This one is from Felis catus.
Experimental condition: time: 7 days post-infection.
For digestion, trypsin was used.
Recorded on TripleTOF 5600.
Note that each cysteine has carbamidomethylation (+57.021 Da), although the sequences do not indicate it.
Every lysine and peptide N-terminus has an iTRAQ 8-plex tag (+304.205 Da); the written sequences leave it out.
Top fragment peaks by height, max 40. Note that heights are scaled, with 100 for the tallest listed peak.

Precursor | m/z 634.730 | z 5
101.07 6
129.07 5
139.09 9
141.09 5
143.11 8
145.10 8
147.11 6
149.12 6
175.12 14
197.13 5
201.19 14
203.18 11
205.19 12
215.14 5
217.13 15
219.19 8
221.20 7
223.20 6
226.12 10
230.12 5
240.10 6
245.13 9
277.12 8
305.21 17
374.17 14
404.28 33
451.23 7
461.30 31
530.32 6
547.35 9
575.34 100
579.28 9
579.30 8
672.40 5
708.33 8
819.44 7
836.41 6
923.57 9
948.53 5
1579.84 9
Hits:
1. VGNPFELDTQQGPQVDKEQFER [good]
Molecular formula: C125[13C]14H217N37[15N]2O45
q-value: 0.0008
Protein match: Aldehyde dehydrogenase domain-containing protein (ALDH1B1, A0ABI7WQ65)
Species: Felis catus
Assigned peaks:
575.34 b3
404.28 b1
461.30 b2
217.13 internal PF-CO
175.12 y1
374.17 internal PFE
226.12 y3^2+
547.35 a3
1579.84 y10
245.13 internal PF
708.33 y5
451.23 y3
672.40 b4
948.53 b6